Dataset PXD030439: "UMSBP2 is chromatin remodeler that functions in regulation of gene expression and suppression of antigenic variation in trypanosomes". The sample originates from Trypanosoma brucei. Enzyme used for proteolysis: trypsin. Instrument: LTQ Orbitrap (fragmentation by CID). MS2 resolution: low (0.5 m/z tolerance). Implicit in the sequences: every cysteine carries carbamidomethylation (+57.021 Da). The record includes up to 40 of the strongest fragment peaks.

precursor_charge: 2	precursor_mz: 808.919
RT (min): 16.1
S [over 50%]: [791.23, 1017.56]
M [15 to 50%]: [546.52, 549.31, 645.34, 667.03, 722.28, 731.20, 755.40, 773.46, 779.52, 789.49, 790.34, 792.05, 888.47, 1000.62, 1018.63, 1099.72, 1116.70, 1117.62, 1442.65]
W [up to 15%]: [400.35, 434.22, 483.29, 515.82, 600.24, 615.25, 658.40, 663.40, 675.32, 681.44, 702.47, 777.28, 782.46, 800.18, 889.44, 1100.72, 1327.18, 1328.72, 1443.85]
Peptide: VGGASEVEVNEKKDR (confidence 99%)
Mods: none
Formula: C66H113N21O26
Matched intensity: 53%
Cleavages seen: 10 of 14
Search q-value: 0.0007
Taxon: Trypanosoma brucei
Order not shown by the fragments: V1-G2, S5-E6, K12-D14
Assignments: y8 = 1017.56, y6 = 789.49, y7 = 888.47, y9 = 1116.70, b14 = 1442.65, y11(2+) = 667.03, y13(2+) = 731.20, y9+i = 1117.62, y8+i = 1018.63, y6+i = 790.34, y8-NH3 = 1000.62, y4 = 546.52, b6-H2O = 483.29, precursor-H2O(2+) = 800.18, b7 = 600.24, y5 = 675.32, y7+i = 889.44, y12(2+) = 702.47, y3-H2O = 400.35